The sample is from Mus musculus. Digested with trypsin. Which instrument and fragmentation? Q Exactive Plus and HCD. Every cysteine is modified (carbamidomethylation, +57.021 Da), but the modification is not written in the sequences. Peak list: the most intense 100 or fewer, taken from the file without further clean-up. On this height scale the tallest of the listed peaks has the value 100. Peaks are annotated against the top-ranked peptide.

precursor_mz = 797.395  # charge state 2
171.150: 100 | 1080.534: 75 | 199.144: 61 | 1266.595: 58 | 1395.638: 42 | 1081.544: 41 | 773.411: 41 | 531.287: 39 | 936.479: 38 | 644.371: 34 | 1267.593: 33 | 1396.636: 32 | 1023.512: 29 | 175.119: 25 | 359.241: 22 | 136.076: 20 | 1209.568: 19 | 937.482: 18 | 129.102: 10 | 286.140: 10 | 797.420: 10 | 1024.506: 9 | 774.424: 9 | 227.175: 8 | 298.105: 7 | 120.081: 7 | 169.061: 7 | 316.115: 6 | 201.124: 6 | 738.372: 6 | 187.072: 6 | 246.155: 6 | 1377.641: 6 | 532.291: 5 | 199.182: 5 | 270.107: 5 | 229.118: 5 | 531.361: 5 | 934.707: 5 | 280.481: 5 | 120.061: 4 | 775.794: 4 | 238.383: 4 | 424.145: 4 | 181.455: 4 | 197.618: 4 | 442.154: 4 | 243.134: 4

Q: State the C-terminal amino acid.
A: R = arginine.

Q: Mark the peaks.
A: [(175.119, "y1 +R"), (246.155, "y2 +A"), (359.241, "y3 +L"), (531.287, "y5 +GD"), (644.371, "y6 +L"), (773.411, "y7 +E"), (936.479, "y8 +Y"), (1023.512, "y9 +S"), (1080.534, "y10 +G"), (1209.568, "y11 +E"), (1266.595, "y12 +G"), (1395.638, "y13 +E"), (199.144, "b2 +VV"), (1377.641, "y13-H2O"), (171.150, "a2"), (169.061, "internal EG-H2O"), (187.072, "internal EG"), (201.124, "internal VE-CO"), (229.118, "internal VE"), (243.134, "internal EL"), (286.140, "internal VEG"), (298.105, "internal EGE-H2O"), (316.115, "internal EGE"), (136.076, "Imm-Y"), (532.291, "y5 13C"), (937.482, "y8 13C"), (1024.506, "y9 13C"), (1081.544, "y10 13C"), (1267.593, "y12 13C"), (1396.636, "y13 13C")]

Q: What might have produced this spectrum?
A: VVEGEGSYELGDLAR [0.99]

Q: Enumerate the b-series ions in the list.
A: b2.

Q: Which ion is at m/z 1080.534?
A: For m/z 1080.534, the assignment is y10: the last 10 residues (GSYELGDLAR), charge 1+.